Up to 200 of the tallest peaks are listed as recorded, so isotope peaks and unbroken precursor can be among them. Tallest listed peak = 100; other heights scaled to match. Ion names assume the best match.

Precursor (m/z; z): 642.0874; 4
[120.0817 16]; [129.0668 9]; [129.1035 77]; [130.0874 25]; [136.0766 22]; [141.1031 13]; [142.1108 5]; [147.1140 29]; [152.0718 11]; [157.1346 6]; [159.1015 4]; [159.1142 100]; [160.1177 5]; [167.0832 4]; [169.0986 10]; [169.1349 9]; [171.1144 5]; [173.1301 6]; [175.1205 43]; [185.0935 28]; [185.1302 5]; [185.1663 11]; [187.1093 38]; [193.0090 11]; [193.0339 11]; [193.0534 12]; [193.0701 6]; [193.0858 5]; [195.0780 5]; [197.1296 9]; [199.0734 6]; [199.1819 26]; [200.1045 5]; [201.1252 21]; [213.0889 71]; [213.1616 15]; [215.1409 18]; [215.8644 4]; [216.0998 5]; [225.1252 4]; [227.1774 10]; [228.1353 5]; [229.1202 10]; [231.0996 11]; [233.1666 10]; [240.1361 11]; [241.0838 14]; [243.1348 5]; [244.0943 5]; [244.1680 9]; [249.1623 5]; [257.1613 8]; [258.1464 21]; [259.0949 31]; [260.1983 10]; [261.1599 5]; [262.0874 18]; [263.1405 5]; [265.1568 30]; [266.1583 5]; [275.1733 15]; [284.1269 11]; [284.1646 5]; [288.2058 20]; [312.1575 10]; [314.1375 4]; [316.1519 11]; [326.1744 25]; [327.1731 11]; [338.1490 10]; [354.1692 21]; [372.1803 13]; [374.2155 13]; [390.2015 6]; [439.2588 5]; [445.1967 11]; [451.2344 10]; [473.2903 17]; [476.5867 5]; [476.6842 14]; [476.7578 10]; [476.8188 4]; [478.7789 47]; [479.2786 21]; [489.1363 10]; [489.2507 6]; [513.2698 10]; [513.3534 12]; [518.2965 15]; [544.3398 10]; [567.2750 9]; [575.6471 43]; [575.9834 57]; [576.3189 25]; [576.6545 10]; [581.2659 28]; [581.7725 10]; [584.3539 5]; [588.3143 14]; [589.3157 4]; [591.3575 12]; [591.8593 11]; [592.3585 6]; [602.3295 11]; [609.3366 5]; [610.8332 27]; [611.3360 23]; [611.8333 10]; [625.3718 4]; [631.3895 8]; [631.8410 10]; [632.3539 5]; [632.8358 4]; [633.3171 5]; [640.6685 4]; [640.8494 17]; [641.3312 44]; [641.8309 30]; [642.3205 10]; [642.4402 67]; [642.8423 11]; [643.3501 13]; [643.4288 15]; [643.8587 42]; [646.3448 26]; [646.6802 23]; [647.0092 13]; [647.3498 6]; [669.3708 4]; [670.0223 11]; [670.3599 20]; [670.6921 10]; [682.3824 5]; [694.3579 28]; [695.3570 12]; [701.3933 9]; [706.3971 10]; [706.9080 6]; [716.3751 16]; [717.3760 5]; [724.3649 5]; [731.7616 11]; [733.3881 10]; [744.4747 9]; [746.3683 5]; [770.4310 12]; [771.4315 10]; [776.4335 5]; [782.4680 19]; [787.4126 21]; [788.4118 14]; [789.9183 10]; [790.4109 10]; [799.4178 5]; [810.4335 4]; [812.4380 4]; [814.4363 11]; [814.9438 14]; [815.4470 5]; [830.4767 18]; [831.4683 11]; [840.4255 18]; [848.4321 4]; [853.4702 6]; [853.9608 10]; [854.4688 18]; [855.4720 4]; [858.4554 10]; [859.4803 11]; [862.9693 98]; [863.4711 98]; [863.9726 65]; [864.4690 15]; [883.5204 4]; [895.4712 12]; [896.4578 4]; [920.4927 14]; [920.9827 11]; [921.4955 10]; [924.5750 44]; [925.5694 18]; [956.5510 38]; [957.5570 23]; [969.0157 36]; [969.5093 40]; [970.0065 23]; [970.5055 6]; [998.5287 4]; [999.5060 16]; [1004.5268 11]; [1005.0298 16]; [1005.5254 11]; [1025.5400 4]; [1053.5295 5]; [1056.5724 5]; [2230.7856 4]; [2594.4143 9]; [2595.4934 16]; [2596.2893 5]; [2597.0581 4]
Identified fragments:
147.1140: y1 +K
260.1983: y2 +L
275.1733: y5^2 +TST
830.4767: y8 +PPS
1056.5724: y10 +PE
706.3971: y13^2 +AKR
814.4363: y15^2 +SE
862.9693: y16^2 +P
575.6471: y16^3
920.4927: y17^2 +D
969.0157: y18^2 +P
646.3448: y18^3
1004.5268: y19^2 +A
670.0223: y19^3
187.1093: b2 +SV
316.1519: b3 +E
445.1967: b4 +E
129.1035: y1-18
130.0874: y1-17
716.3751: y7-17
853.9608: y16-18^2
854.4688: y16-17^2
169.0986: b2-18
746.3683: b14-18^2
159.1142: a2
284.1269: APD internal
314.1375: PSE internal
354.1692: EEI-18 internal
372.1803: EEI internal
513.2698: PSEAK internal
669.3708: PSEAKR internal
160.1177: a2+i
575.9834: y16^3+i
576.3189: y16^3+2i
576.6545: y16^3+3i
646.6802: y18^3+i
647.0092: y18^3+2i
647.3498: y18^3+3i
670.3599: y19^3+i
670.6921: y19^3+2i
717.3760: y7-17+i
814.9438: y15^2+i
815.4470: y15^2+2i
863.4711: y16^2+i
863.9726: y16^2+2i
864.4690: y16^2+3i
969.5093: y18^2+i
970.0065: y18^2+2i
970.5055: y18^2+3i
1005.0298: y19^2+i
1005.5254: y19^2+2i
Likeliest peptide: SVEEIAPDPSEAKRPEPPSTSTLK
Assignment confidence: 99%
Could also be: -
Mods: none
Chemical formula: C110H181N29O41
Precursor mass error: +9.2 ppm
Bonds covered: 14 of 23
Observed mass: 2564.320 Da

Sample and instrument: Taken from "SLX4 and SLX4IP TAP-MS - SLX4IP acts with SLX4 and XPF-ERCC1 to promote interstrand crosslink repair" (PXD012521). Sample species: Homo sapiens. Sample conditions: strain: HEK293T; material: cells; genotype: stable expression of C-terminal SFB-tagged SLX4IP; treatment: untreated; extract: tandem affinity purification (streptavidin and S-protein beads). Protein cleavage by trypsin. Fragmentation by HCD; spectra measured on Q Exactive.